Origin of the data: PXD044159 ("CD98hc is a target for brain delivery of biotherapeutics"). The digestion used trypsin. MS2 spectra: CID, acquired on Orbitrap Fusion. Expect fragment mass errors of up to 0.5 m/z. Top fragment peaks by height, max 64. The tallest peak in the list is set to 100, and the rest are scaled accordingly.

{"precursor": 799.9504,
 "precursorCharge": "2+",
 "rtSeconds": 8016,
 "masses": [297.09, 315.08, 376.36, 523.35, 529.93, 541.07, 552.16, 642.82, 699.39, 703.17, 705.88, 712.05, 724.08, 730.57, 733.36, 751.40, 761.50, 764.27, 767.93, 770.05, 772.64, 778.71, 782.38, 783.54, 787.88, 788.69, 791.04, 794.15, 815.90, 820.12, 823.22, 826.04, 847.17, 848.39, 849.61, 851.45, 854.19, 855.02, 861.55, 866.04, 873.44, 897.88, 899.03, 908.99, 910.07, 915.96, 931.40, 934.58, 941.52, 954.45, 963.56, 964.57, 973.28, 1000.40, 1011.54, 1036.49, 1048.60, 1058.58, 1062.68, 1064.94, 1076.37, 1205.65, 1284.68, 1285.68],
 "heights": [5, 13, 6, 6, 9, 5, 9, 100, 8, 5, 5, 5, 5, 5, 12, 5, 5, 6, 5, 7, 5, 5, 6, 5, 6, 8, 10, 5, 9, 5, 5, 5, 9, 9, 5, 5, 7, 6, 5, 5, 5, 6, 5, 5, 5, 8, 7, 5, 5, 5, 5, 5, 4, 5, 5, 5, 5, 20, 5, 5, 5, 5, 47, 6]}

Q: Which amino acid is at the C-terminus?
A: Lysine, written K.

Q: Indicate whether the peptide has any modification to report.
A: Yes. Mods: a TMT 6/10/11-plex tag on K12.

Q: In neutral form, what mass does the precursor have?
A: By the relation M = (m/z − 1.00728) × 2, M is 1597.886 Da.

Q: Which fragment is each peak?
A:
m/z 376.36: y1
m/z 523.35: y2
m/z 1058.58: y7
m/z 529.93: y7^2
m/z 1284.68: y9
m/z 642.82: y9^2
m/z 315.08: b3
m/z 541.07: b5
m/z 751.40: b7
m/z 963.56: b9
m/z 1076.37: b10
m/z 297.09: b3-H2O
m/z 1205.65: b11-H2O
m/z 733.36: y4 or b7-H2O
m/z 848.39: y5 or b8-H2O
m/z 791.04: precursor-H2O^2
m/z 1285.68: y9 M+1

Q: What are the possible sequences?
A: NSIPEPIDPLFK(+229.16)
Match confidence: 99%

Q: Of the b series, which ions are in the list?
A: b3, b5, b7, b9 and b10.